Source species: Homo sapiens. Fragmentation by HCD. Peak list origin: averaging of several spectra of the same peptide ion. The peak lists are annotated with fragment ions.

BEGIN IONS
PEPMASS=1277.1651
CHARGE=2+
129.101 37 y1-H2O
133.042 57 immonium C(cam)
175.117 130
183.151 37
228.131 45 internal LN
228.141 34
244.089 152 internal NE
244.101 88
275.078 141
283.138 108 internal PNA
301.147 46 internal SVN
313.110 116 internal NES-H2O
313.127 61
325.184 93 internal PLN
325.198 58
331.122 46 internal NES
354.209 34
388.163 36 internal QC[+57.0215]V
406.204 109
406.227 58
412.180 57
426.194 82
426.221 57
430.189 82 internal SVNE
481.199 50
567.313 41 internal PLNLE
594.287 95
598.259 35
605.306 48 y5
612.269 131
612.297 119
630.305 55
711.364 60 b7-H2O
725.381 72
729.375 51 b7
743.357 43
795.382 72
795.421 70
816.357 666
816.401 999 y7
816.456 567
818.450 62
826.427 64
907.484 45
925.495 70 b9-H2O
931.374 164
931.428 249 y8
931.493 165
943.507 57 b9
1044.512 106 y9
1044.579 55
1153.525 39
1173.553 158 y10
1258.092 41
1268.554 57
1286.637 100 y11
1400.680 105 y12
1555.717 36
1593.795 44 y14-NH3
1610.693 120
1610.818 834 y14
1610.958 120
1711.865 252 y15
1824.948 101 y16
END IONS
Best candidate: VSVNESLLTPLNLEIDPNAQC[+57.0215]VK (confidence 0.98)
Mods: carbamidomethylation on C21
Monoisotopic mass: 2552.3156 Da
Cleavages seen: 10 of 22